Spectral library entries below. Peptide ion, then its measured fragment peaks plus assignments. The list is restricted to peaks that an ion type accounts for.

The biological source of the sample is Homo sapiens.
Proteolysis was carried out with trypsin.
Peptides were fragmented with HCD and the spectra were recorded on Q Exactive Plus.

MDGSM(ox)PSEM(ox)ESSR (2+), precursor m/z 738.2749
102.055[7] [imm E];
104.053[16] [imm M];
112.087[7] [imm R-NH3];
175.119[16] [y1];
247.074[11] [b2];
262.153[6] [y2];
304.095[9] [b3];
349.183[14] [y3];
373.116[16] [b4-H2O];
391.126[7] [b4];
469.697[16] [y8 2+];
538.165[8] [b5];
874.387[100] [y8-CH4SO];
938.387[93] [y8]
Confidence: 99%

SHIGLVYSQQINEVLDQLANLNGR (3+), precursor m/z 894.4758
101.071[26] [imm Q];
110.072[17] [imm H];
136.076[37] [imm Y];
175.119[31] [y1];
216.097[15] [int(SQ)];
225.098[32] [b2];
226.083[11] [int(NE-H2O)];
228.135[12] [int(IN)];
229.119[12] [int(EV)];
232.140[22] [y2];
244.092[37] [int(NE)];
338.182[28] [b3];
343.161[22] [int(NEV)];
344.159[10] [int(SQQ)];
346.183[30] [y3];
357.176[23] [int(INE)];
395.205[11] [b4];
459.267[22] [y4];
508.288[20] [b5];
556.288[14] [y5-NH3];
557.289[17] [b10 2+];
573.310[50] [y5];
607.354[48] [b6];
644.347[100] [y6];
735.370[30] [b13 2+];
757.431[47] [y7];
770.420[32] [b7];
868.468[15] [y8-NH3];
885.488[40] [y8];
985.502[17] [b9];
1000.514[67] [y9];
1226.658[19] [b11];
1455.749[20] [y13];
1469.735[10] [b13];
1568.809[10] [b14]
Confidence: 99%